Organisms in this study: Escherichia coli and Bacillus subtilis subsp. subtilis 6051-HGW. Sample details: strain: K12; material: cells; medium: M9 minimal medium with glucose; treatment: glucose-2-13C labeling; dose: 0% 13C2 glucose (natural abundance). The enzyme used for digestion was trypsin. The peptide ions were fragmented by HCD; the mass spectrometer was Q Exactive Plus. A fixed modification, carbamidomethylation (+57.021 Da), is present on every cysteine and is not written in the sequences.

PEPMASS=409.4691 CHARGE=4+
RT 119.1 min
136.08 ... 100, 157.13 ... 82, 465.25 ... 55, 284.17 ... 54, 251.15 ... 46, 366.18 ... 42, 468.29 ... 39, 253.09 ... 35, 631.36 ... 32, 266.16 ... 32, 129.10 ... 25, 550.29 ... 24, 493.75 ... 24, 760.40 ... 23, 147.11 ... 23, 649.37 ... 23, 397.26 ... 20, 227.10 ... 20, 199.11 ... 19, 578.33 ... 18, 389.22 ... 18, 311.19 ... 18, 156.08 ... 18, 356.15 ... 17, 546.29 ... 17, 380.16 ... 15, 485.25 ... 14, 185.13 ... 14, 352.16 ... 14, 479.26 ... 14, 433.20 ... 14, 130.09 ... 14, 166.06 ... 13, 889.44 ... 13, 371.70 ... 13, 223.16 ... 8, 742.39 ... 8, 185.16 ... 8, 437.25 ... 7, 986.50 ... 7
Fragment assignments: 147.11 -> y1+ | 284.17 -> y2+ | 397.26 -> y3+ | 468.29 -> y4+ | 631.36 -> y5+ | 760.40 -> y6+ | 889.44 -> y7+ | 986.50 -> y8+ | 493.75 -> y8++ | 185.13 -> b2+ | 550.29 -> b5+ | 649.37 -> b6+ | 129.10 -> y1-H2O+ | 130.09 -> y1-NH3+ | 266.16 -> y2-H2O+ | 742.39 -> y6-H2O+ | 371.70 -> y6-H2O++ | 157.13 -> a2+ | 199.11 -> int PE-CO | 223.16 -> int IH-CO | 227.10 -> int PE | 251.15 -> int IH | 253.09 -> int HD | 352.16 -> int HDV | 356.15 -> int PEE | 366.18 -> int IHD | 465.25 -> int IHDV | 479.26 -> int LIHD | 485.25 -> int YAIH | 136.08 -> Y immonium
Proposed sequence: ALIHDVPEEYAIHK - 99%
Mods: none
Elemental formula: C75H115N19O22
Theoretical neutral mass: 1633.8464 Da
Error: +0.5 ppm
Intensity explained: 86%
Bond coverage: 10 of 13
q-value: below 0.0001
Precursor neutral mass: 1633.847 Da